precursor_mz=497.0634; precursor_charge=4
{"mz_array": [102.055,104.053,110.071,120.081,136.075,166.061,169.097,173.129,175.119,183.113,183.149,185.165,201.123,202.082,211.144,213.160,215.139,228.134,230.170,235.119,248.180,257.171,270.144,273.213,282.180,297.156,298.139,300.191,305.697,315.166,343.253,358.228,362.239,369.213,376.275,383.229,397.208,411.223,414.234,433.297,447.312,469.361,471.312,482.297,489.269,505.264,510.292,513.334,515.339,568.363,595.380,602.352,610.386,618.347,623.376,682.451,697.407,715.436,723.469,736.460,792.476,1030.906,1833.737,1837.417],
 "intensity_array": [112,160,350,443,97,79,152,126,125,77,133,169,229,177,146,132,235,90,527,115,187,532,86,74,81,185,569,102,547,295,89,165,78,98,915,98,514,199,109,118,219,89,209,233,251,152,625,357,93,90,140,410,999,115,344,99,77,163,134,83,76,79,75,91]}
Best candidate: IPAEVLILNSIVLPHK[+229.1629] (99%)
PTMs: a TMT 6/10/11-plex tag on K16
Elemental formula: C91[13C]4H162N21[15N]O23
Monoisotopic mass: 1984.2288 Da
Precursor mass error: -2.2 ppm
Explained intensity: 60%
Cleavages seen: 10 of 15
From protein: Mannose-1-phosphate guanylyltransferase regulatory subunit alpha (Gmppa, Q922H4)
Species: Mus musculus
Residues the ladder does not order: I1-P2, L8-V12
Identified fragments:
y_3: 610.386
y_1: 376.275
b_5: 510.292
internal PAE: 298.139
y_3^2: 305.697
y_2^2: 257.171
intact tag: 230.170
internal PAEV: 397.208
y_2: 513.334
H immonium: 110.071
b_6: 623.376
internal LNS: 315.166
a_5: 482.297
b_4: 411.223
internal LNS-H2O: 297.156
b_2: 211.144
a_6: 595.380
y_4: 723.469
a_2: 183.149
E immonium: 102.055
internal NSIV: 414.234
internal SIV: 300.191
a_4: 383.229
b_7: 736.460
b_3: 282.180
y_4^2: 362.239

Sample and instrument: The biological material was derived from Mus musculus. Experimental condition: material: primary lung fibroblasts; tmt channels: control, hypoosmotic, hyperosmotic, low temperature, high temperature (duplicates) mixed in one run. The sample was digested using trypsin. Peptides were fragmented with HCD and the spectra were recorded on Q Exactive.